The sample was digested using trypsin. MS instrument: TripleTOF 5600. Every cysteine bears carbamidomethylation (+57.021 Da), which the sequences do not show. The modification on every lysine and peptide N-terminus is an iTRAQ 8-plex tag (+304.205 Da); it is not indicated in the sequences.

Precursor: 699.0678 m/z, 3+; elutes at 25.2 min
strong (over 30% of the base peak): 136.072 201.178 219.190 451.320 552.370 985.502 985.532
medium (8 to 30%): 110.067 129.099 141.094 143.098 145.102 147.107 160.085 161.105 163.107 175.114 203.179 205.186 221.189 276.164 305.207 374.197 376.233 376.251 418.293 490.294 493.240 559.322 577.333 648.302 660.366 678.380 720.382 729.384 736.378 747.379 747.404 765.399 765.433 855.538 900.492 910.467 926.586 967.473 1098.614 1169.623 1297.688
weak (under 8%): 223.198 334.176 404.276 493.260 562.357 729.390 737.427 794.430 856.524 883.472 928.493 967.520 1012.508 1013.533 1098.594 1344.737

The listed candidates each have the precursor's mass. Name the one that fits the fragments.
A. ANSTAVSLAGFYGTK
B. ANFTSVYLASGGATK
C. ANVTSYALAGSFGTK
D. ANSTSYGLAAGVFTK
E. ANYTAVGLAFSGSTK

Best fit: D
For the b and y ions, the match counts are 6 for A, 4 for B, 5 for C, 12 for D and 4 for E.

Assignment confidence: secure, 99%
Assigned peaks:
mz,ion
376.251,b1
451.320,y1
490.294,b2
552.370,y2
559.322,b3-H2O
577.333,b3
660.366,b4-H2O
678.380,b4
747.404,b5-H2O
765.399,b5
794.430,y13-H2O++
855.538,y5
910.467,b6-H2O
926.586,y6
928.493,b6
967.473,b7-H2O
985.502,b7
1098.594,b8
1169.623,b9
1297.688,b11